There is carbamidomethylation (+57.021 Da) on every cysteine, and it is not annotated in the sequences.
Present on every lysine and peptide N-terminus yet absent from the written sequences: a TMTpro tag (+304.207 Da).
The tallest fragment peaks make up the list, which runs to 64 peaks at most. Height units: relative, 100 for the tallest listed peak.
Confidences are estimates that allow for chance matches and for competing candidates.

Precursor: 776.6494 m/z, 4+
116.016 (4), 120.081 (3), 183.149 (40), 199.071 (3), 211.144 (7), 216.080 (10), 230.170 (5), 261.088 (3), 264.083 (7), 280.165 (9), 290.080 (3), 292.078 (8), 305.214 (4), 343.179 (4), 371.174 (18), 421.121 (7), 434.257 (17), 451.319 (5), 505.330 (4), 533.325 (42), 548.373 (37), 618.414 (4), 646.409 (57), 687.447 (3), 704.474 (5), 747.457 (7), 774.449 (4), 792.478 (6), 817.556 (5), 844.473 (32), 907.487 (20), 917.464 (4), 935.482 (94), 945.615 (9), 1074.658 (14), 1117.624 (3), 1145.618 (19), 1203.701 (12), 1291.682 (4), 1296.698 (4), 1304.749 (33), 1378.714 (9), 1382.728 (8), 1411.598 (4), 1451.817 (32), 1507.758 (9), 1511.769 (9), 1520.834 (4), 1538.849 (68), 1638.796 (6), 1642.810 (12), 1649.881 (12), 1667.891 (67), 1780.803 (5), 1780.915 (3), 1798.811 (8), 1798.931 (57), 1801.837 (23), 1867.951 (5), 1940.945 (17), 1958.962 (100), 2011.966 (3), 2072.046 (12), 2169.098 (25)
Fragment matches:
451.319 y1 +K
548.373 y2 +P
704.474 y3 +R
817.556 y4 +L
945.615 y5 +Q
1074.658 y6 +E
1203.701 y7 +E
1304.749 y8 +T
1451.817 y9 +F
1538.849 y10 +S
1667.891 y11 +E
1798.931 y12 +M
1958.962 y13 +C
2072.046 y14 +I
2169.098 y15 +P
434.257 b1 +E
533.325 b2 +V
646.409 b3 +L
935.482 b5 +EC
1145.618 b7 +PI
687.447 y3-NH3
1520.834 y10-H2O
1649.881 y11-H2O
1780.915 y12-H2O
1940.945 y13-H2O
917.464 b5-H2O
505.330 a2
618.414 a3
907.487 a5
1117.624 a7
183.149 internal PI-CO
211.144 internal PI
261.088 internal ME
264.083 internal CM-CO
290.080 internal EC
292.078 internal CM
371.174 internal CPI
421.121 internal CME
120.081 imm(F)
305.214 intact tag
Ranking: {"EVLECPICMESFTEEQLRPK": "firm, 99%"}
Modified residues: only the fixed ones | Precursor error: -0.0 ppm | Intensity explained: 82% | Cleavages seen: 18 of 19 | Species: Rattus norvegicus | Measured neutral mass: 3102.568 Da | Order taken from the database: E4-C5

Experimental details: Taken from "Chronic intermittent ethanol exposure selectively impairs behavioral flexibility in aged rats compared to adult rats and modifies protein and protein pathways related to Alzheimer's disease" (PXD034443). Species of origin: Rattus norvegicus. Experimental condition: material: hippocampus; time: young adult (8 weeks old at start); tmt mix: ethanol gavage and water gavage rats; fraction: 20. Digested with trypsin. Analysis was carried out on Q Exactive HF.